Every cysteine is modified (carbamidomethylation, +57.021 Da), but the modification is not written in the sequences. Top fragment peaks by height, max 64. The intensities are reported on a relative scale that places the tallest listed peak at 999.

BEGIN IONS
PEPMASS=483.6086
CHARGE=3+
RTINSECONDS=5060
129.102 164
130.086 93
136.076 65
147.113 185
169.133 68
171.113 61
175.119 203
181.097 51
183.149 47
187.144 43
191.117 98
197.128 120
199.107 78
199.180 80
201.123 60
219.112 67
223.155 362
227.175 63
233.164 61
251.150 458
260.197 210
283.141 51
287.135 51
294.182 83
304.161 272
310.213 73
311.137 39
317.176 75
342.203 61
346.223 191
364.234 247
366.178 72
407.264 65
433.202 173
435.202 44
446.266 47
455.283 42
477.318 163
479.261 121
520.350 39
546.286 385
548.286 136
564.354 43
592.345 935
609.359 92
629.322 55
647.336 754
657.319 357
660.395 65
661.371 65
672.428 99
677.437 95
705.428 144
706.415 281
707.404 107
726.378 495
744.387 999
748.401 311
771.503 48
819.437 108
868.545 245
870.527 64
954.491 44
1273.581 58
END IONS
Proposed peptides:
1. HILIDLPTLEER (99%)
Modifications: none
Chemical formula: C65H109N17O20
Calculated mass: 1447.8035 Da
Share of listed intensity explained: 62%
Bond coverage: 10 of 11
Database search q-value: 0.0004
Neutral mass: 1447.804 Da
Order taken from the database: H1-I2
Explained peaks:
m/z 171.11: int(PT-CO)
m/z 175.12: y1
m/z 181.10: int(PT-H2O)
m/z 199.11: int(PT)
m/z 199.18: int(IL-CO)
m/z 223.16: a2
m/z 227.18: int(IL)
m/z 251.15: b2
m/z 287.14: y2-NH3
m/z 304.16: y2
m/z 342.20: int(LID)
m/z 346.22: b3-H2O
m/z 364.23: b3
m/z 433.20: y3
m/z 455.28: int(ILID)
m/z 477.32: b4
m/z 546.29: y4
m/z 564.35: a5
m/z 592.35: b5
m/z 629.32: y5-H2O
m/z 647.34: y5
m/z 677.44: a6
m/z 705.43: b6
m/z 726.38: y6-H2O
m/z 744.39: y6
m/z 954.49: y8-H2O

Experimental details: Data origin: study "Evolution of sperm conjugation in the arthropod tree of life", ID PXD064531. The sample: organism: Cuerna striata; material: spermatostyles (pooled from several males); extract: SDS-PAGE gel slice, in-gel tryptic digest; fraction: gel slice 3. Protease used: trypsin. Acquisition was done on Orbitrap Fusion Lumos.